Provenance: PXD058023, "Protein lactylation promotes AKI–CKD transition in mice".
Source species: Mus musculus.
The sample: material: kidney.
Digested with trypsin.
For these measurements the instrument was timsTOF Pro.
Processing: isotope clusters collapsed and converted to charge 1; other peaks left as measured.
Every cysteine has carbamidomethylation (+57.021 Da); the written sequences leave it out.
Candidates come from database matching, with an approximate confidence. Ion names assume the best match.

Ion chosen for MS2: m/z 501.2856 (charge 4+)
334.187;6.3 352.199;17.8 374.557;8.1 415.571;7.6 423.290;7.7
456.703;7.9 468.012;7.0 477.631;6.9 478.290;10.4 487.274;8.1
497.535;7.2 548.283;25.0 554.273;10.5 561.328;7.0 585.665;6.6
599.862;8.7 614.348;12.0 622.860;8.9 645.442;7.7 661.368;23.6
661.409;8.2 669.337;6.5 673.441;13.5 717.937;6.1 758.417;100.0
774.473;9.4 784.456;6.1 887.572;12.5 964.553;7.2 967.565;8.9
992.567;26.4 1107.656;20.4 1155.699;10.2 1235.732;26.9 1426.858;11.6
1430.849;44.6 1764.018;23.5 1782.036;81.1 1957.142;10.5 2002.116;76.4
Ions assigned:
- 548.283: y5
- 661.368: y6 +L
- 758.417: y7 +P
- 561.328: y10^2 +LLH
- 374.557: y10^3
- 1430.849: y13 +PVL
- 477.631: y13^3
- 784.456: y14^2 +H
- 1782.036: y15 +K[+86.0368]
- 669.337: b5
- 1107.656: b9
- 622.860: b10^2 +H
- 415.571: b10^3
- 585.665: b15^3
- 1764.018: y15-18
- 964.553: y16-17^2
- 554.273: b4-18
- 614.348: b10-17^2
- 2002.116: parent
- 334.187: internal HPV
- 352.199: internal K[+86.0368]H
- 673.441: internal PVLLLH
Proposed sequence: GYK[+86.0368]HPVLLLHPLGGWTK (confidence 75%); else other (confidence 25%)
Precursor neutral mass: 2001.113 Da